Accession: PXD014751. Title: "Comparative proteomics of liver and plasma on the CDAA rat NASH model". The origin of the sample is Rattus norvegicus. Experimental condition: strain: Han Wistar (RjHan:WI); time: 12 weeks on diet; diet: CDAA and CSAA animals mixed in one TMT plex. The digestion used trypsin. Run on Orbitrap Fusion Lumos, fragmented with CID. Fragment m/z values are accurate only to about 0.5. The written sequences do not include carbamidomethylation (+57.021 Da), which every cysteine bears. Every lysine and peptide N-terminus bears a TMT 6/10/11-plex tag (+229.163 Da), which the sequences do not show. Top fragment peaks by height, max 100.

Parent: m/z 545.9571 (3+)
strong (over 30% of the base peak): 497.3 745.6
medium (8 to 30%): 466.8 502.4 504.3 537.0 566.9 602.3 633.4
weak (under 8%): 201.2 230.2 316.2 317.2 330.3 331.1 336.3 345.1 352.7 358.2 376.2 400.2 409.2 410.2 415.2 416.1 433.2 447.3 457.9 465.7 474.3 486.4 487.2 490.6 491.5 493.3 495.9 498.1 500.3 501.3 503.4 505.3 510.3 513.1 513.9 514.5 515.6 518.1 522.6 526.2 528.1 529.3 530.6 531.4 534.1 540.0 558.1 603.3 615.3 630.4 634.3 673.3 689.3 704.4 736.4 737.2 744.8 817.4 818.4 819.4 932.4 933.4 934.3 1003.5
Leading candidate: TGDVSQDAEKQ, probability 0.99
Monoisotopic mass: 1634.8517 Da
Error: -1.4 ppm
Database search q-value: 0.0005
Protein match: Afamin (Afm, P36953)
Species: Rattus norvegicus
Precursor neutral mass: 1634.849 Da
Peptide ends: one end was not made by the enzyme
Assigned peaks:
ion	m/z
y2	504.3
y3	633.4
y4	704.4
y4++	352.7
y5	819.4
y5++	410.2
y6++	474.3
b1	331.1
b4	602.3
b5	689.3
b6	817.4
b6++	409.2
b7	932.4
b7++	466.8
b8++	502.4
b9++	566.9
b10++	745.6
y2-NH3	487.2
b6-H2O++	400.2
b8-H2O++	493.3
b10-H2O++	736.4
y2 isotope	505.3
b4 isotope	603.3
y3 isotope	634.3
b6 isotope	818.4
b7 isotope	933.4